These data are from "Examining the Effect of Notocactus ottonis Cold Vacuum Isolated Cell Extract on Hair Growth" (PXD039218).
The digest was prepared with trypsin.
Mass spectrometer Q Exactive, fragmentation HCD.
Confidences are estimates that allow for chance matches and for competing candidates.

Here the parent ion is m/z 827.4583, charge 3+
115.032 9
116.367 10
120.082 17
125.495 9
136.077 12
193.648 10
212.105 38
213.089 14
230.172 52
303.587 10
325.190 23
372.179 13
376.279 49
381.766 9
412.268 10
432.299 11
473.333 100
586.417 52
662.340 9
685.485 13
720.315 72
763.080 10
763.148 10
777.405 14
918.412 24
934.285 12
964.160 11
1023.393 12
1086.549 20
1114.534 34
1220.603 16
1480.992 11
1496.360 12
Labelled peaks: 473.333 = y2; 720.315 = b4; 230.172 = whole tag; 586.417 = y3; 376.279 = y1; 212.105 = internal PN; 1114.534 = b8; 918.412 = b6; 325.190 = internal PNI; 1086.549 = a8; 213.089 = internal DP; 372.179 = internal IEE; 685.485 = y4
Ranking:
1. [+229.1629]-DMEDPTPVPNIEEVVLPK[+229.1629] (90%)
Molecular formula: C105[13C]8H184N22[15N]2O35S | Monoisotopic mass: 2479.3286 Da | Error: +9.9 ppm | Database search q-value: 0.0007 | From protein: SWI/SNF complex subunit SMARCC1 (Smarcc1, P97496)